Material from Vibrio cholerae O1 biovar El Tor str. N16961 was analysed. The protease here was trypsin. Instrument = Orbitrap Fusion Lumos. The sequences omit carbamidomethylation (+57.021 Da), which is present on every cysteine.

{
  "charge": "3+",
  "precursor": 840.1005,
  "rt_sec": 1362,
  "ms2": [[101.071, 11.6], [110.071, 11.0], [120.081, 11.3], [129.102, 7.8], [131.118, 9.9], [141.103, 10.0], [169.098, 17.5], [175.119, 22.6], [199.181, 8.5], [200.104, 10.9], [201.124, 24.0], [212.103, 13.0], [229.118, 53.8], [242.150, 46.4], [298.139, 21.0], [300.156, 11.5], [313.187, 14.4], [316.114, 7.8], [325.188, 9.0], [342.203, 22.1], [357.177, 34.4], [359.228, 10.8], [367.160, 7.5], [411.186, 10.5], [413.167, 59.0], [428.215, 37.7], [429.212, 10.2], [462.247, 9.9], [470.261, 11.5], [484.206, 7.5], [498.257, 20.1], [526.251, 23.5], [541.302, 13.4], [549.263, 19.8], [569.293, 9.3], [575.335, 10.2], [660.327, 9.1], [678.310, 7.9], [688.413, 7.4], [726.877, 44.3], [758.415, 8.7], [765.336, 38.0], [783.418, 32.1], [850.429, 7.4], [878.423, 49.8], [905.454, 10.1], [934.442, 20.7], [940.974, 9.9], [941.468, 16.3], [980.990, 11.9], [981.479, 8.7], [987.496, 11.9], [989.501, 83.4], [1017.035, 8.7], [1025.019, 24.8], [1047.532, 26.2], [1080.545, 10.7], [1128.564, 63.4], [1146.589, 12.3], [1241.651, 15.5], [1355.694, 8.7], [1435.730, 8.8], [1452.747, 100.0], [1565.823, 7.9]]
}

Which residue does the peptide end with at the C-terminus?
Arginine (R)

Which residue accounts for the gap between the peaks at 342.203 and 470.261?
The match is glutamine (Q): gap 128.058, residue mass 128.059.

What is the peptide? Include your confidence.
IDLQAPAEDLPNLHLLSESTGER (99%)

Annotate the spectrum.
imm. Q (101.071), imm. H (110.071), internal-AP-CO (141.103), internal-AP (169.098), y1 (175.119), internal-QA (200.104), a2 (201.124), internal-PN (212.103), b2 (229.118), internal-LQ (242.150), internal-PAE (298.139), internal-LQA (313.187), internal-AED (316.114), internal-LPN (325.188), b3 (342.203), internal-DLQ (357.177), internal-PAED (413.167), internal-DLQA (428.215), internal-PNLH (462.247), b4 (470.261), internal-PAEDL (526.251), b5 (541.302), y5 (549.263), internal-PNLHL (575.335), y6 (678.310), internal-PNLHLL (688.413), y13^2 (726.877), y7 (765.336), y14^2 (783.418), y8 (878.423), y16^2 (905.454), y17^2 (940.974), y17^2 13C (941.468), y18-NH3^2 (980.990), y18^2 (989.501), y19^2 (1025.019), y10 (1128.564), y11 (1241.651), y12 (1355.694), y13-NH3 (1435.730), y13 (1452.747), y14 (1565.823)

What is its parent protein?
LPS-assembly lipoprotein LptE (lptE, Q9KTE8), residues 74 to 96.

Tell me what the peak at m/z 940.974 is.
m/z 940.974: y17^2, the last 17 residues (AEDLPNLHLLSESTGER), charge 2+.

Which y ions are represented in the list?
y1, y5, y6, y7, y8, y10, y11, y12, y13, y14, y16, y17, y18 and y19.

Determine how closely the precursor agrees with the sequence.
The calculated m/z equals 840.0976; accordingly, the error equals +3.4 ppm.